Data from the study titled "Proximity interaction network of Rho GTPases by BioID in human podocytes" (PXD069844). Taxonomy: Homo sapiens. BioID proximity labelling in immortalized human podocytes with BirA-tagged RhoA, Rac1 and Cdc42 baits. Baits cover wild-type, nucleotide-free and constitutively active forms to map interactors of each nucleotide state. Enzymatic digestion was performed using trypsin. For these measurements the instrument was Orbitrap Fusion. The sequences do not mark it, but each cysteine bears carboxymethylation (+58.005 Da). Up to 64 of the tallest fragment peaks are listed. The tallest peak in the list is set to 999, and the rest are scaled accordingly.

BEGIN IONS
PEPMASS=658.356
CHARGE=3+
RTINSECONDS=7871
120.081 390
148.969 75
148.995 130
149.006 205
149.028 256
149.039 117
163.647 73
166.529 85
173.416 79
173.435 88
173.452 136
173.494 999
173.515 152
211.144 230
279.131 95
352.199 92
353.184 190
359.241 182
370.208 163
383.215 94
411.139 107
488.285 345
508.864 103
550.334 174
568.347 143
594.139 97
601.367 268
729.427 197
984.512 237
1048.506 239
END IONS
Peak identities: 120.081 [imm F]; 211.144 [int(PL)]; 352.199 [b3-H2O]; 353.184 [b3-NH3]; 359.241 [y3]; 370.208 [b3]; 488.285 [y4]; 550.334 [b5-H2O]; 568.347 [b5]; 601.367 [y5]; 729.427 [y6]; 984.512 [y9-CH4SO]; 1048.506 [y9]
Candidates: {"QLQVVPLFGDM[Oxidation]QIELAR": "strong, 90%"}
Mods: oxidation on M11; Elemental formula: C88H145N23O26S; Monoisotopic mass: 1972.0452 Da; Matched intensity: 50%; Precursor neutral mass: 1972.046 Da; Order not shown by the fragments: Q1-Q3, P6-F8, G9-M11, L15-R17